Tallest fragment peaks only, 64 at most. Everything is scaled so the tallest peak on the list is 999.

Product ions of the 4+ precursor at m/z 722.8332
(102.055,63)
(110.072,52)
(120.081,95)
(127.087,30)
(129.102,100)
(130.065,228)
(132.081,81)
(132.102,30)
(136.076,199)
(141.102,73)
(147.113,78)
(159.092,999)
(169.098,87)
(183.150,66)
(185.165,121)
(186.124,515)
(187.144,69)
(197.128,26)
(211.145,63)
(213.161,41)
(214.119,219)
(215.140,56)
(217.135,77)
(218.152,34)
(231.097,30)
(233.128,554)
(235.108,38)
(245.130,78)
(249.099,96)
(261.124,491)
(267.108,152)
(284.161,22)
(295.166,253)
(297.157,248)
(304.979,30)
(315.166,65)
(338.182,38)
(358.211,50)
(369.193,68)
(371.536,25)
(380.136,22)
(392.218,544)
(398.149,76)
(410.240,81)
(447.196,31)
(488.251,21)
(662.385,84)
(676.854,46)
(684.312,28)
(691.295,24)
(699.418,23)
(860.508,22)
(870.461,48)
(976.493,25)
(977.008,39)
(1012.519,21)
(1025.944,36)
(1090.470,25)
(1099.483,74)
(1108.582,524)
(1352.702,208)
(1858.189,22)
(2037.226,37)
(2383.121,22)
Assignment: EHMTDDM(ox)EKPTHAIDSLTEWIPYI (90%)
PTMs: oxidation on M7
Share of listed intensity explained: 34%
Precursor neutral mass: 2887.304 Da
Identified fragments: 102.055 = a1, 110.072 = imm H, 132.102 = y1, 136.076 = imm Y, 159.092 = imm W, 249.099 = b2-H2O, 267.108 = b2, 295.166 = y2, 380.136 = b3-H2O, 392.218 = y3, 398.149 = b3, 1025.944 = b18-H2O^2, 1090.470 = b19-H2O^2, 1099.483 = b19^2

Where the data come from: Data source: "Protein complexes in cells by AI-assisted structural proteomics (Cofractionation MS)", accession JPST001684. This one is from Bacillus subtilis subsp. subtilis str. 168. Sample details: strain: 168. The digesting enzyme was trypsin. The instrument used was Q Exactive.